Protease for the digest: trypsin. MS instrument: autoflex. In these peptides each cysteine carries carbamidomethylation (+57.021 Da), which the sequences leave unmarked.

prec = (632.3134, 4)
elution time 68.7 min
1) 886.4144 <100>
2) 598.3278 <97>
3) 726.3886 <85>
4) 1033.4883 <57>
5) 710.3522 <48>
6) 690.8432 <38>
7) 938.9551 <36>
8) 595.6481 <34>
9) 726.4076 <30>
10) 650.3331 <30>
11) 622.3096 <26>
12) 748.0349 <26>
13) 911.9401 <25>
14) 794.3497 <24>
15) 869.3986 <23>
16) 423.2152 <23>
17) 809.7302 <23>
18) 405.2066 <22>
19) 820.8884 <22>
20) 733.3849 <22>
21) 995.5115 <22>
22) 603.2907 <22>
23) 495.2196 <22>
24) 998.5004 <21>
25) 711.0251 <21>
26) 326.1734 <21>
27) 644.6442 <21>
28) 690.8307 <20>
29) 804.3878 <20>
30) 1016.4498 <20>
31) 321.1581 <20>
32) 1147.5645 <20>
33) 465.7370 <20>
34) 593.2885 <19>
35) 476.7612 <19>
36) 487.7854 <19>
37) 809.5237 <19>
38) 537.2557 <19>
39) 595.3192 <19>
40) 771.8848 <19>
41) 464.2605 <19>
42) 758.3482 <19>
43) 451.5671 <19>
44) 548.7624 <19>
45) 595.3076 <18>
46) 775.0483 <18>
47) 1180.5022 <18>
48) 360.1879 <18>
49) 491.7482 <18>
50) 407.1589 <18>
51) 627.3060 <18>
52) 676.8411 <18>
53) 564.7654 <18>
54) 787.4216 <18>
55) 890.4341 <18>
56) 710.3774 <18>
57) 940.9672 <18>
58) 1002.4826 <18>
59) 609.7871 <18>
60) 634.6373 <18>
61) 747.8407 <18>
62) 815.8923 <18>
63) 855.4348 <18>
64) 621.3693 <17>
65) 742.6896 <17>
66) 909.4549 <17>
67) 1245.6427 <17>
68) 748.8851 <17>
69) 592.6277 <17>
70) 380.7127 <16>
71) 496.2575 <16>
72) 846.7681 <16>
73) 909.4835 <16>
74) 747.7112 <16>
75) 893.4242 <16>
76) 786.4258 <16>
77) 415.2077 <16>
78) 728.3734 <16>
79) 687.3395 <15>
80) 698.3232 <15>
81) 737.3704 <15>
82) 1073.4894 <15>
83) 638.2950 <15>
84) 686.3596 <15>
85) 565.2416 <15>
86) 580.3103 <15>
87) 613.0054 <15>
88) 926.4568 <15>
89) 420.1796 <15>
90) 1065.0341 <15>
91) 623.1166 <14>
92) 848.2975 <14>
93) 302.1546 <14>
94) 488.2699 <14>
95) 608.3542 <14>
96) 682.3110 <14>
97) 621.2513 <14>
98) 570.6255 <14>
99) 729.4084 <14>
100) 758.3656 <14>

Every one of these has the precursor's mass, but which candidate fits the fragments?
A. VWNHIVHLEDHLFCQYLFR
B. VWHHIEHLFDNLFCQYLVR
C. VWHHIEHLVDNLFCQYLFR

Candidate A. Matched b and y fragment ions: 15 for A, 3 for B and 8 for C.

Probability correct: 99%
Ion assignments: y6+ = 886.4144, y4+ = 598.3278, y5+ = 726.3886, y7+ = 1033.4883, b11++ = 690.8432, y14++ = 938.9551, b5+ = 650.3331, b10++ = 622.3096, y6-NH3+ = 869.3986, y18+++ = 809.7302, y12++ = 820.8884, y15++ = 995.5115, int. HLED = 495.2196, y10-H2O++ = 690.8307, y7-NH3+ = 1016.4498, y13+++ = 593.2885, b4+ = 537.2557, int. NHIV = 464.2605, y17+++ = 747.7112, b10+++ = 415.2077, int. CQYL = 565.2416